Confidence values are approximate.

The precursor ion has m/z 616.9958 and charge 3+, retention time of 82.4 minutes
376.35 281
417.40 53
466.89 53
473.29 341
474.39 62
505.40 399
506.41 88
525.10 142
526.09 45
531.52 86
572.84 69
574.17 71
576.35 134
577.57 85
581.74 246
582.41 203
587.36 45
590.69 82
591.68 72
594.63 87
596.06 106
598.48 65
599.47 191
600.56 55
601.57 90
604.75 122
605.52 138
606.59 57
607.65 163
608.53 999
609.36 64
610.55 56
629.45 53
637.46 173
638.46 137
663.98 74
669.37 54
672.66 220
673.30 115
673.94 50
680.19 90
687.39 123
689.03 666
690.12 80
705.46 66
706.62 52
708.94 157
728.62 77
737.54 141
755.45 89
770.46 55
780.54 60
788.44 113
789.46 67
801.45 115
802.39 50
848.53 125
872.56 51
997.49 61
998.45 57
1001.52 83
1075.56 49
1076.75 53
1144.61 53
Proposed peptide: STQGVTLTDLQEAEK[+229.1629] (99%)
Elemental formula: C75[13C]4H134N19[15N]O30; Calculated mass: 1847.9679 Da; Matched intensity: 42%; Cleavages seen: 9 of 14; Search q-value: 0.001; Protein: Protein phosphatase 1 regulatory subunit 12A (PPP1R12A, O14974); Protein's organism: Homo sapiens; Measured neutral mass: 1847.966 Da
Fragment matches: y10++ (689.03) | y2 (505.40) | b5 (473.29) | y1 (376.35) | y8++ (581.74) | b12++ (637.46) | b14++ (737.54) | y3 (576.35) | b7 (687.39) | b8 (788.44) | y2 isotope (506.41) | y7++ (531.52) | b13-H2O++ (663.98) | b6 (574.17) | b8 isotope (789.46) | y4 (705.46) | b5 isotope (474.39) | b8-H2O (770.46) | b7-H2O (669.37) | b11 (1144.61) | y5++ (417.40) | y14-H2O++ (872.56)

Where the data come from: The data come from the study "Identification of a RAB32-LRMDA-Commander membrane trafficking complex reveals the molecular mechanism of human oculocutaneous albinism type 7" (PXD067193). Sample organism: Homo sapiens. Experimental condition: material: GFP-trap pulldown from cultured cells; treatment: GFP-trap pull-down; method: TMT 10plex, high-pH fractionated, SPS-MS3, Proteome Discoverer result file. enzyme=trypsin. The fragments were produced by CID. Fragment tolerance: 0.5 m/z.